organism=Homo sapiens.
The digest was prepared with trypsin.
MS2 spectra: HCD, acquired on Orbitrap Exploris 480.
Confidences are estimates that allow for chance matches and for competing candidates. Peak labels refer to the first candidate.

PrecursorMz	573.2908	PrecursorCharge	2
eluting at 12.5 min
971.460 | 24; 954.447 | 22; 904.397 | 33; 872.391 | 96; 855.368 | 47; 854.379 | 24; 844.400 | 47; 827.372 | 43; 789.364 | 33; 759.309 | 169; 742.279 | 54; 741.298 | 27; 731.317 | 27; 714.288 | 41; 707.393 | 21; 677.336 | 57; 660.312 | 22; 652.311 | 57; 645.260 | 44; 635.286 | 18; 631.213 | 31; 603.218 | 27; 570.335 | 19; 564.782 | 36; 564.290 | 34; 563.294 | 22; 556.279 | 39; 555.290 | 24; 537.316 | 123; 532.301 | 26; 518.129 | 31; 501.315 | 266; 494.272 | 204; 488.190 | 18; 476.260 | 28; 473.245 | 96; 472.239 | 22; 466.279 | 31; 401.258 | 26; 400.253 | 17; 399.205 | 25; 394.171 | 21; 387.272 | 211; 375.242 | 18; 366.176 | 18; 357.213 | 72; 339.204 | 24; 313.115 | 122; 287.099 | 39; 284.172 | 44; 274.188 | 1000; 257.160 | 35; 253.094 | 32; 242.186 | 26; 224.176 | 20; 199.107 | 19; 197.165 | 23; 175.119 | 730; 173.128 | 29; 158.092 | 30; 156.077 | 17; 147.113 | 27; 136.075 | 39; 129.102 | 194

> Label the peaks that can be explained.
y1 +R at 175.119, y2 +V at 274.188, y3 +I at 387.272, y4 +N at 501.315, y5 +C[Trioxidation] at 652.311, y6 +H at 789.364, y7 +D at 904.397, b2 +KL at 242.186, b3 +D at 357.213, b4 +H at 494.272, b5 +C[Trioxidation] at 645.260, b6 +N at 759.309, b7 +I at 872.391, b8 +V at 971.460, y1-NH3 at 158.092, y2-NH3 at 257.160, y5-NH3 at 635.286, b2-H2O at 224.176, b3-H2O at 339.204, b4-H2O at 476.260, b6-H2O at 741.298, b6-NH3 at 742.279, b7-H2O at 854.379, b7-NH3 at 855.368, a4 at 466.279, a6 at 731.317, a7 at 844.400, p-H2O++ at 564.290, p-NH3++ at 564.782, int. DH at 253.094, int. LDH at 366.176, int. DHC[Trioxidation]N at 518.129

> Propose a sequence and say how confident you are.
KLDHC[Trioxidation]NIVR
Confidence: 90%

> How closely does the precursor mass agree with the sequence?
Theoretical m/z = 573.2902, thus error = +1.0 ppm.

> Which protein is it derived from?
Glycogen synthase kinase-3 beta (GSK3B, P49841), residues 103 to 111; the same sequence is also encoded elsewhere (other genes: 1).